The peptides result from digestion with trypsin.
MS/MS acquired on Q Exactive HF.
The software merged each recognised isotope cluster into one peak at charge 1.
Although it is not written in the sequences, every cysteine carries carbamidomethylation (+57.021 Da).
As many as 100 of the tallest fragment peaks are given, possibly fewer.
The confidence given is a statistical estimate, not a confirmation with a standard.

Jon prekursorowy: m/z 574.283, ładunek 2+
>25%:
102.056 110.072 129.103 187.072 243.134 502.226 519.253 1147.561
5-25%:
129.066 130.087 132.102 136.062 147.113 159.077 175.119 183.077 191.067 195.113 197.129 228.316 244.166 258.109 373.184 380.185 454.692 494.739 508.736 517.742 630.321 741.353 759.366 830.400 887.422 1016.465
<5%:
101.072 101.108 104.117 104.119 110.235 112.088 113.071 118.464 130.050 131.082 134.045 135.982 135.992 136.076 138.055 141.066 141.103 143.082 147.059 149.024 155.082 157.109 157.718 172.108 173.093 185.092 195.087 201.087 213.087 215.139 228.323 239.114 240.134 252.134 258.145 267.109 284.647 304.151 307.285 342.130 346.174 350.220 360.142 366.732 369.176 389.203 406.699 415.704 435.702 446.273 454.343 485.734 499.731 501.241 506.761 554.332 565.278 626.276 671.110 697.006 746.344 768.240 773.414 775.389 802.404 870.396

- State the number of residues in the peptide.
  10 residues long.

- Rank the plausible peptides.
  #1 RSEEKEAGEI - firm

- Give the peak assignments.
  101.108 -> immonium K, 102.056 -> immonium E, 112.088 -> immonium R-NH3, 132.102 -> y1+, 243.134 -> y2-H2O+, 258.109 -> internal EAG, 373.184 -> b3+, 380.185 -> b6++, 389.203 -> y4+, 406.699 -> b7-H2O++, 415.704 -> b7++, 435.702 -> b8-NH3++, 499.731 -> b9-H2O++, 502.226 -> b4+, 508.736 -> b9++, 565.278 -> prec-H2O++, 630.321 -> b5+, 741.353 -> b6-H2O+, 759.366 -> b6+, 775.389 -> y7+, 802.404 -> a7+, 830.400 -> b7+, 870.396 -> b8-NH3+, 887.422 -> b8+, 1016.465 -> b9+, 1147.561 -> prec+

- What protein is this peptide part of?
  Putative RNA-binding protein Luc7-like 1 (Luc7l, Q9CYI4), residues 362 to 371.

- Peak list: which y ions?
  y1, y4 and y7.

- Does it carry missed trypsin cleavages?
  The peptide has 2, after R1 and K5.

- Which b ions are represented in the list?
  b3, b4, b5, b6, b7, b8 and b9.